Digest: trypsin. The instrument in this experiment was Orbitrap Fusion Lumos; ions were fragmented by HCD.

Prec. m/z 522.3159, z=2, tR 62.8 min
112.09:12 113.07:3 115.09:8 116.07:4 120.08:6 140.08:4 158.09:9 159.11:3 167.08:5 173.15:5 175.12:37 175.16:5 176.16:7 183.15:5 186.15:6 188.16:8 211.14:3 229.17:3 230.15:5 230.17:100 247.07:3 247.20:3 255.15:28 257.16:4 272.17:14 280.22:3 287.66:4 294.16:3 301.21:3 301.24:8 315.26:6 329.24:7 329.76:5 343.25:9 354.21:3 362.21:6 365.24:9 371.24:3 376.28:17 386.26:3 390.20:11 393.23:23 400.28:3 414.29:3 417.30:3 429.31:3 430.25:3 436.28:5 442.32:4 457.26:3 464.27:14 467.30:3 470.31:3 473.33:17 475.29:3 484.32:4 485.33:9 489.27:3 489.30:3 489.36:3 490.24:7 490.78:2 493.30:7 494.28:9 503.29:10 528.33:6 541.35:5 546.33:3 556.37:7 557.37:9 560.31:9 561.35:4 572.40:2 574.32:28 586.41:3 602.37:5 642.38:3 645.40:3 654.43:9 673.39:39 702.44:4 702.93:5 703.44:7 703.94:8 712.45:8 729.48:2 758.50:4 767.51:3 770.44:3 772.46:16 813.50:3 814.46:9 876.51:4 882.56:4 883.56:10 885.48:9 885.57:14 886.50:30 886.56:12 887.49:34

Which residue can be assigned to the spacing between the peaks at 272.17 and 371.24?
Taking the difference yields 99.07, in agreement with valine (V), residue mass 99.07.

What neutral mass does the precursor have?
1042.617 Da, which is the difference m/z − 1.00728 multiplied by 2.

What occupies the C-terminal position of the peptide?
R, that is, arginine.

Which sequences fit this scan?
[TMT6plex]-C[Carbamidomethyl]LAVVPR (prob. 99%)

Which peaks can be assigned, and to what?
m/z 175.12: y1
m/z 272.17: y2
m/z 371.24: y3
m/z 470.31: y4
m/z 541.35: y5
m/z 654.43: y6
m/z 390.20: b1
m/z 503.29: b2
m/z 574.32: b3
m/z 673.39: b4
m/z 772.46: b5
m/z 158.09: y1-NH3
m/z 255.15: y2-NH3
m/z 354.21: y3-NH3
m/z 362.21: a1
m/z 475.29: a2
m/z 546.33: a3
m/z 645.40: a4
m/z 112.09: imm R-NH3
m/z 230.17: intact tag